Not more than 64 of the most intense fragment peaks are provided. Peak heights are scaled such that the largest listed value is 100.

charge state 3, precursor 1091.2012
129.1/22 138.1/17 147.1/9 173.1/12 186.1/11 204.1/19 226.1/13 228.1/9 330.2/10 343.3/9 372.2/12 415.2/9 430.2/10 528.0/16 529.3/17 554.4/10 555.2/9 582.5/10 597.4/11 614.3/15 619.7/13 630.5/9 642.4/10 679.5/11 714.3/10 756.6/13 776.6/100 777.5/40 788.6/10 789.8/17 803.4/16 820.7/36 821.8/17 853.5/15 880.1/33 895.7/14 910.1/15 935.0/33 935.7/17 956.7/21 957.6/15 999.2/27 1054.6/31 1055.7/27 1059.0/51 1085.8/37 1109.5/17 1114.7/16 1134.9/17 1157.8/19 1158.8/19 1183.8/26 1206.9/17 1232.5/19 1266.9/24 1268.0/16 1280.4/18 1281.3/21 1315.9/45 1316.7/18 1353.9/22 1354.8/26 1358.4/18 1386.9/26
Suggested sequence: GAVDDAIAFGEKTDQEGLNASQPT(+79.97)PPPLPKK
Confidence: almost certain
PTMs: phosphorylation on T24; Calculated mass: 3270.5810 Da; Matched intensity: 38%; Cleavages seen: 14 of 30; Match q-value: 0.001; From protein: Inactive tyrosine-protein kinase PEAK1 (Peak1, Q69Z38); Location: 1118-1148; Species: Mus musculus; Observed mass: 3270.582 Da
Fragment assignments:
ion	m/z
b2	129.1
y1	147.1
b3	228.1
b4	343.3
y3	372.2
a5 or y8-H3PO4(2+)	430.2
y9(2+)	528.0
b6	529.3
y5	582.5
a7	614.3
b7	642.4
y6	679.5
y7	776.6
y7 M+1	777.5
y9-H3PO4	956.7
y18(2+)	999.2
y9	1054.6
b22(2+)	1109.5
y22(2+)	1206.9
y24-H3PO4(2+)	1266.9
y23(2+)	1280.4
y24(2+)	1315.9

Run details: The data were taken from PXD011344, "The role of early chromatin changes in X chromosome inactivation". The origin of the sample is Mus musculus. Experimental condition: strain: TX1072 female embryonic stem cell line or derived clone; material: embryonic stem cell nuclear extract; extract: anti-FLAG immunoprecipitation, on-bead digest. Protein digestion was performed with trypsin. Acquired on Orbitrap Fusion with HCD. Low-resolution MS/MS; allow 0.5 m/z on fragment masses.